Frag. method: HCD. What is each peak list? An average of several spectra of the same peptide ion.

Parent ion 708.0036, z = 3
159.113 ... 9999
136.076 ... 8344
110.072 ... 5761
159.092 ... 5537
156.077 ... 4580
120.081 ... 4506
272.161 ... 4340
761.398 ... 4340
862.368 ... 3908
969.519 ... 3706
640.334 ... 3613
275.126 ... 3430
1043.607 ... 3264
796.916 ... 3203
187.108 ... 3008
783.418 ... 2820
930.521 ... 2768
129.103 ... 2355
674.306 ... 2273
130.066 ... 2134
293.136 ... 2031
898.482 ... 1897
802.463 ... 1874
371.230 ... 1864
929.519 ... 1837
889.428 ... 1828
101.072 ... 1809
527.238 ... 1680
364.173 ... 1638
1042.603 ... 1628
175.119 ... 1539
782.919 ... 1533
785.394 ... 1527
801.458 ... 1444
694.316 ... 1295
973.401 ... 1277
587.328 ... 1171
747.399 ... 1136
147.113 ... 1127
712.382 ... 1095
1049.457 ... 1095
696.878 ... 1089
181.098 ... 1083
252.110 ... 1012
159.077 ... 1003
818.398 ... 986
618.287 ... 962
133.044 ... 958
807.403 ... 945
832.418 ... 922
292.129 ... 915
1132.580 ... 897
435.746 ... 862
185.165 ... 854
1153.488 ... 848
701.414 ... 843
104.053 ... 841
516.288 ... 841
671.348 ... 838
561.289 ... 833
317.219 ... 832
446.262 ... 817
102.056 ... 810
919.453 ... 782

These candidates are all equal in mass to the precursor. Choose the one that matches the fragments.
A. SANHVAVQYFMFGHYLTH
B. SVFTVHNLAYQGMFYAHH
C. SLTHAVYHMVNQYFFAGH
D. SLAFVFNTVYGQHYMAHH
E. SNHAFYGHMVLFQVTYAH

SVFTVHNLAYQGMFYAHH, candidate B. b and y ions matched in the spectrum: 4 for A, 13 for B, 1 for C, 4 for D and 1 for E.

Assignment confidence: 0.99
Fragment ions:
- imm. Q, 101.072
- imm. M, 104.053
- imm. H, 110.072
- imm. F, 120.081
- imm. Y, 136.076
- y1, 156.077
- a2, 159.113
- b2, 187.108
- int HN, 252.110
- y2-H2O, 275.126
- int YQ, 292.129
- y2, 293.136
- y3, 364.173
- b5-H2O, 516.288
- y4, 527.238
- b6, 671.348
- y5, 674.306
- b7, 785.394
- y7, 862.368
- b8, 898.482
- b9, 969.519
- y8-NH3, 973.401
- b10, 1132.580
- y9, 1153.488